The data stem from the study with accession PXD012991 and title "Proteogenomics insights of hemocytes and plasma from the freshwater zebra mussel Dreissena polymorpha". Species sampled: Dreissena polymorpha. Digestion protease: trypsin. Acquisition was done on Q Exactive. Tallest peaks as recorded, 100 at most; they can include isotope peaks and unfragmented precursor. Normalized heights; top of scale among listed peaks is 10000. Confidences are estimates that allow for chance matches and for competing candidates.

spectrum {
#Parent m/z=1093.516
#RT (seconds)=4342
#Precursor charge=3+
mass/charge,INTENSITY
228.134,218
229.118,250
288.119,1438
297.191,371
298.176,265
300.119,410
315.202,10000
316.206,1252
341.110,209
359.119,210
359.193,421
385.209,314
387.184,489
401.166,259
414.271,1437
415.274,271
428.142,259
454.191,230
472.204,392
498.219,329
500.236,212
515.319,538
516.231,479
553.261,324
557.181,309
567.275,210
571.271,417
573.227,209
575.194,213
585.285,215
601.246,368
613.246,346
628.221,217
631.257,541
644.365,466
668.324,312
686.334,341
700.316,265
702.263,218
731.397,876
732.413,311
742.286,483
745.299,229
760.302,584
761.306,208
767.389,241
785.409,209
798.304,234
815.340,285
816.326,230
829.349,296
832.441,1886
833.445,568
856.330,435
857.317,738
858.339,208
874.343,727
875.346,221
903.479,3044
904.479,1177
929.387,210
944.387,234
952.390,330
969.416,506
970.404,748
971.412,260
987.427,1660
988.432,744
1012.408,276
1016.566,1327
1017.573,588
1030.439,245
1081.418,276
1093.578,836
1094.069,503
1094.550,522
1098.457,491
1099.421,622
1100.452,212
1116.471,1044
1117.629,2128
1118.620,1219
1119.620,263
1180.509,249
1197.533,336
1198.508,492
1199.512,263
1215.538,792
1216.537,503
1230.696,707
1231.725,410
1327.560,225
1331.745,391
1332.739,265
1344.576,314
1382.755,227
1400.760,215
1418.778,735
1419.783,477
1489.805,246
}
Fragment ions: no ion series assigned
Interpretation: no reliable match